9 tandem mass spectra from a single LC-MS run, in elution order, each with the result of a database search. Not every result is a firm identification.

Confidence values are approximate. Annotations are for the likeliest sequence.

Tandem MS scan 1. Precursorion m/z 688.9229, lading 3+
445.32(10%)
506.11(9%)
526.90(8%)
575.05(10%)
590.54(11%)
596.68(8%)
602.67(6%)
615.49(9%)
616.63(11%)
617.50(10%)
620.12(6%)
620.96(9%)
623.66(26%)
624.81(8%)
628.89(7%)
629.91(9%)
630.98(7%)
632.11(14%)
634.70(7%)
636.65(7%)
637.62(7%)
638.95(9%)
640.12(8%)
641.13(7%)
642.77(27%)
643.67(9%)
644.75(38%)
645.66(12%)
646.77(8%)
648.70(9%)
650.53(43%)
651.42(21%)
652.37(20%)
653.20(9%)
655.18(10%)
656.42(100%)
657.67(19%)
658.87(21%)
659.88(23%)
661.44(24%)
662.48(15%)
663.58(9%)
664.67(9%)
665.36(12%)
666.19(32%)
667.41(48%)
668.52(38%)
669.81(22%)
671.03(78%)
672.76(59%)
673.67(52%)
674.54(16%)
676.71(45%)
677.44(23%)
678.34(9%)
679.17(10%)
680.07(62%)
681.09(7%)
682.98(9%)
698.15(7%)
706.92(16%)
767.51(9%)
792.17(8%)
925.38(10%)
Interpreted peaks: no ion series assigned
Proposed peptide: no peptide assigned

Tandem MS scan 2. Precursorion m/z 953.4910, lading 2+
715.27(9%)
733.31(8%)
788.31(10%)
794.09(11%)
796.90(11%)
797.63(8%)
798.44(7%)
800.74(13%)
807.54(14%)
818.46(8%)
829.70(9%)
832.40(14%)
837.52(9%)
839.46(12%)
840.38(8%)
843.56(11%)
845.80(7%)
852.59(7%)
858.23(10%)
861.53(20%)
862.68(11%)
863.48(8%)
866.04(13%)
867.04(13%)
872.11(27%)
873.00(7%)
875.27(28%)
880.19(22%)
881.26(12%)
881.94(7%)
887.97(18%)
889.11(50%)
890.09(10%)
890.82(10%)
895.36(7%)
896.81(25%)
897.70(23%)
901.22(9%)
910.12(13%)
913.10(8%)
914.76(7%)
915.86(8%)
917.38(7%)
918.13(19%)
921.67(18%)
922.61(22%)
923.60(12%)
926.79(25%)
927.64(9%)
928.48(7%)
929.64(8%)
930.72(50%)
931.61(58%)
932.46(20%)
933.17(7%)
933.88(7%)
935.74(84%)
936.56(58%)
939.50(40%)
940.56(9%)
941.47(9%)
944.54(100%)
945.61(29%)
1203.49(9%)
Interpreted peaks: no ion series assigned
Proposed peptide: no peptide assigned

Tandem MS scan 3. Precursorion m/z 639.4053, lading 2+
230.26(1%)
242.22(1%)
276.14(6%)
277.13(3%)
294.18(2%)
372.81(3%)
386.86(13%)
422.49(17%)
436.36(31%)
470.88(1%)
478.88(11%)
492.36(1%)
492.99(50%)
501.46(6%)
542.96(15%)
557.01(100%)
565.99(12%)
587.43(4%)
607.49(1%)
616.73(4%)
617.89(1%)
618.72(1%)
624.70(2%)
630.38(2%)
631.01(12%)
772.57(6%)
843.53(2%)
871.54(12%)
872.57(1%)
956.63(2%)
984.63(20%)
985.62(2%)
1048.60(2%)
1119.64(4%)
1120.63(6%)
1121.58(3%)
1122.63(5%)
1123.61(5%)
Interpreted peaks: y(2)-H2O = 276.14; y(2) = 294.18; b(4)++ = 436.36; b(5)++ = 492.99; b(6)++ = 557.01; b(1) = 587.43; parent-H2O++ = 630.38; b(3) = 772.57; a(4) = 843.53; b(4) = 871.54; b(4) M+1 = 872.57; a(5) = 956.63; b(5) = 984.63; b(5) M+1 = 985.62
Proposed peptide: [+229.1629]-K[+229.1629]GQVIQF - 70%; else anything else - 30%

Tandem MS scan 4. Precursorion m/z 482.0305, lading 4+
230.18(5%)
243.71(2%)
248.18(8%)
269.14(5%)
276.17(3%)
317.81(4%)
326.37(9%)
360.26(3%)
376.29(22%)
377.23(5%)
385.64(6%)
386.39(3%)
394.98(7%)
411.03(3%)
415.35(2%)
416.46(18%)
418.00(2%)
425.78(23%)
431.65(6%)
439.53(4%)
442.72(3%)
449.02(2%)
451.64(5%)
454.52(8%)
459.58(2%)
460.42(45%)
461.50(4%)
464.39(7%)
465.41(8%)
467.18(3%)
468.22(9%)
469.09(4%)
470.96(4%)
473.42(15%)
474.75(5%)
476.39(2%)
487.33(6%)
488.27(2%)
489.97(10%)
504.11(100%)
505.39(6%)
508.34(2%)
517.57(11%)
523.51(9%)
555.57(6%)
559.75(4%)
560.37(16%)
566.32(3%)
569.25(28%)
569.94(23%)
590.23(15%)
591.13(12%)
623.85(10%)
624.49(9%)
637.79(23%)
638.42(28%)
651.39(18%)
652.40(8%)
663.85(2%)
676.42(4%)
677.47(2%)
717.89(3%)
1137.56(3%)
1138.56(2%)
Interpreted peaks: no ion series assigned
Proposed peptide: unassigned

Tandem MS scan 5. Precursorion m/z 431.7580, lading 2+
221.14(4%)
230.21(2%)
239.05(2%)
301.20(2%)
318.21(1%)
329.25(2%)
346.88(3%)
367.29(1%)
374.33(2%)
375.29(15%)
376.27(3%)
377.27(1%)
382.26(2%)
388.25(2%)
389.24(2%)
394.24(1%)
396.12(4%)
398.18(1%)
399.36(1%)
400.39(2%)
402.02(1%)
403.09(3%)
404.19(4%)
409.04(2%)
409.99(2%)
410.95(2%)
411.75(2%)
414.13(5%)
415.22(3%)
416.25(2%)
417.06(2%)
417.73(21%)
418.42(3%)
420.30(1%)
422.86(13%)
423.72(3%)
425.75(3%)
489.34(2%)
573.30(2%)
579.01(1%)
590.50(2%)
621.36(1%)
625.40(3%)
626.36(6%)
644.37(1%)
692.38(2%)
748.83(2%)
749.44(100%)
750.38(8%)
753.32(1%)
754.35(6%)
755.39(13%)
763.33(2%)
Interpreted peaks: no ion series assigned
Proposed peptide: none found

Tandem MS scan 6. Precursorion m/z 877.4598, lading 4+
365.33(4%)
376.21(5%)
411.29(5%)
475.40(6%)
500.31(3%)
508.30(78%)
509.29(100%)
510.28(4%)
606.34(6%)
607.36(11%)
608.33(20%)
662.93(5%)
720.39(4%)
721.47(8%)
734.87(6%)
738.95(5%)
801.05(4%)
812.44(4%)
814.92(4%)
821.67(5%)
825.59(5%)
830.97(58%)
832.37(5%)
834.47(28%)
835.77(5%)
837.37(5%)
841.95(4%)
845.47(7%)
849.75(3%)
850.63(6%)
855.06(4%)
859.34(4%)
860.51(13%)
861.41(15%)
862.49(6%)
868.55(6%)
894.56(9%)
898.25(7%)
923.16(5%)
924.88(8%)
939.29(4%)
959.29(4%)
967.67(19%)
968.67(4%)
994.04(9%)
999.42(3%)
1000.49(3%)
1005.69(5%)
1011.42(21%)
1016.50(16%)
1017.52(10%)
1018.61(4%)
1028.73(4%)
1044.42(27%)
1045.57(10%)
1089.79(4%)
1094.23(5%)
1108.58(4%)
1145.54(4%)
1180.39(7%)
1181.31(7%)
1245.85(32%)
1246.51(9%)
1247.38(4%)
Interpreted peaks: no ion series assigned
Proposed peptide: no peptide assigned

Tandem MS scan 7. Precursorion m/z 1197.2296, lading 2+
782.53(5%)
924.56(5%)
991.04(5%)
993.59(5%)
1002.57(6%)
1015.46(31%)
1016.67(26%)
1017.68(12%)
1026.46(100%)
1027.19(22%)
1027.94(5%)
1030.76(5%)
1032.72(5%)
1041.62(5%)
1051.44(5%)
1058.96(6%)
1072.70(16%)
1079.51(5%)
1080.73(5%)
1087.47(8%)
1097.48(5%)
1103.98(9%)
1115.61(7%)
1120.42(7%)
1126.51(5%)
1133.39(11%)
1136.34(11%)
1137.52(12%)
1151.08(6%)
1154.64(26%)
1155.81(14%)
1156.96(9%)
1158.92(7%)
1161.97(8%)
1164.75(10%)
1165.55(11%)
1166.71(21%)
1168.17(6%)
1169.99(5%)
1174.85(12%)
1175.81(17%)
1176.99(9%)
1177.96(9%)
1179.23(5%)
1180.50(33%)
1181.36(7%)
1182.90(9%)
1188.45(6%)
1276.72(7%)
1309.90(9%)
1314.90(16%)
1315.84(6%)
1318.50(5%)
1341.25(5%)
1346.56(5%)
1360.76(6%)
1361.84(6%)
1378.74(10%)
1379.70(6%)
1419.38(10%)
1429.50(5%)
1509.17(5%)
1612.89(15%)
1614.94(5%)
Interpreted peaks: b(6) = 782.53; y(8) = 1015.46; y(19)++ = 1026.46; a(9) = 1051.44; b(9) = 1079.51; y(11) = 1314.90; y(11) M+1 = 1315.84; b(12)-H2O = 1360.76; b(12)-H2O M+1 = 1361.84; b(12) = 1378.74; b(12) M+1 = 1379.70
Proposed peptide: [+229.1629]-IPPSSAPTVLSVPAGTTIVK[+229.1629] - 40%; else anything else - 60%

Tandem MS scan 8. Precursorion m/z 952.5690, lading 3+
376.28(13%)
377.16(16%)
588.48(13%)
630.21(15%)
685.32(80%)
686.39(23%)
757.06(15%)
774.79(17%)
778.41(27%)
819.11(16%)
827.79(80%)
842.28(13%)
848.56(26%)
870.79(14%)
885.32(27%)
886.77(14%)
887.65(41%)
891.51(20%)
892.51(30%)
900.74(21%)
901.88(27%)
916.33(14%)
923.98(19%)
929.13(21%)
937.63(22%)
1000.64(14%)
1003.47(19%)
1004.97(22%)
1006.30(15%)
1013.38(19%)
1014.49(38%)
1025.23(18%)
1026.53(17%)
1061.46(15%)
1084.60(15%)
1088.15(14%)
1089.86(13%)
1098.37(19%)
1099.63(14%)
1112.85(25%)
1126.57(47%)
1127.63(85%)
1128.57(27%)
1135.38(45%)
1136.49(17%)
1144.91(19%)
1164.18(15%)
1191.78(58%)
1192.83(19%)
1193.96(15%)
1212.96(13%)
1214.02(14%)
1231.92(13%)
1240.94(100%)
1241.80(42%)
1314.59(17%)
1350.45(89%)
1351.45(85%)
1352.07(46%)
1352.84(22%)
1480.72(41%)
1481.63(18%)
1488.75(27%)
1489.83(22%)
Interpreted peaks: y(1) = 376.28; b(1) = 377.16; y(3) = 588.48; b(13)+++ = 757.06; b(15)+++ = 827.79; y(5) or y(10)++ = 848.56; y(13)++ = 1013.38; y(14)++ = 1191.78; b(15)++ = 1240.94
Proposed peptide: [+229.1629]-FPK[+229.1629]EEAVIDK[+229.1629]YMELVK[+229.1629] - 65%; else anything else - 35%

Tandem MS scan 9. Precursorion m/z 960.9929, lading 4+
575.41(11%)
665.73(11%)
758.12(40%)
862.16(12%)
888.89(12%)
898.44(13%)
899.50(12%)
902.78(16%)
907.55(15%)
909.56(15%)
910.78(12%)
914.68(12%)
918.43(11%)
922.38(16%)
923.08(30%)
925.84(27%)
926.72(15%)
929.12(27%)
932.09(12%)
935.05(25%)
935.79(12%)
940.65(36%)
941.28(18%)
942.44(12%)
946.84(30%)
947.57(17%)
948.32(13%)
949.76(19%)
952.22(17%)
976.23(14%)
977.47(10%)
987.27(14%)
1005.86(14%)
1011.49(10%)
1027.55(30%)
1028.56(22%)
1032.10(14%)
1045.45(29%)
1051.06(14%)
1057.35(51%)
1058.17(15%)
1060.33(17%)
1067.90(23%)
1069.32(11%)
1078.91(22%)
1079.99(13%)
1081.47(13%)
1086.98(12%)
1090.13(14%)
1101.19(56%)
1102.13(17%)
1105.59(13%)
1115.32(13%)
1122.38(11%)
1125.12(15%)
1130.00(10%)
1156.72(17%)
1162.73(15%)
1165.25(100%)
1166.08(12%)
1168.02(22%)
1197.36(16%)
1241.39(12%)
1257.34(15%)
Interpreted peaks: no ion series assigned
Proposed peptide: none found

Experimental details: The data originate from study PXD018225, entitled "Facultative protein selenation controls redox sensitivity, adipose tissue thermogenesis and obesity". This one is from Mus musculus. Peptides were produced with trypsin as the protease. These are CID spectra acquired on LTQ Orbitrap Velos. MS2 resolution: low (0.5 m/z tolerance).